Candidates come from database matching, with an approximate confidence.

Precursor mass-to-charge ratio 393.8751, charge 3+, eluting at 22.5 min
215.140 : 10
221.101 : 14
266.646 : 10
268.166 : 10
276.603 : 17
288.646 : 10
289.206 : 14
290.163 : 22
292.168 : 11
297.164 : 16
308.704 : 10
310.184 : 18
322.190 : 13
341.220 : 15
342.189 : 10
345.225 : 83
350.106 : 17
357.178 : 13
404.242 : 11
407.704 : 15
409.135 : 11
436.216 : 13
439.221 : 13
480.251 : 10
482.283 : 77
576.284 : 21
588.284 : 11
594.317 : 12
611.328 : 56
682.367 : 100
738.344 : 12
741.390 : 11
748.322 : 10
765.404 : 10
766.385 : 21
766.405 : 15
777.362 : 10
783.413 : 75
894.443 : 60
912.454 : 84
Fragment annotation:
345.225  y3
482.283  y4
611.328  y5
682.367  y6
783.413  y7
912.454  y8
268.166  b3
297.164  y5-H2O^2+
765.404  y7-H2O
766.385  y7-NH3
894.443  y8-H2O
480.251  b5-H2O
Hits:
1) PGLETAEHGLR (99%)
Matched intensity: 62% | Backbone bonds with an ion: 6 of 10 | Protein match: histidine kinase (CCNA_03003, A0A0H3CB64) | Position in protein: 2-12 | Neutral mass: 1178.603 Da | Residues whose order the peaks leave open: P1-L3, G9-R11

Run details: In terms of species, the sample is from Caulobacter vibrioides NA1000. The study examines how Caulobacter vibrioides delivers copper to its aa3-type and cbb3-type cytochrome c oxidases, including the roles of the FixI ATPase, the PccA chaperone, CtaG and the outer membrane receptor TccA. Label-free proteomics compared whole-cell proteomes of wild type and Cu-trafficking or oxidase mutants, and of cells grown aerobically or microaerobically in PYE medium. Recorded for this sample: strain: NA1000; material: whole cells. Proteolysis was carried out with trypsin. Acquisition instrument: timsTOF Pro.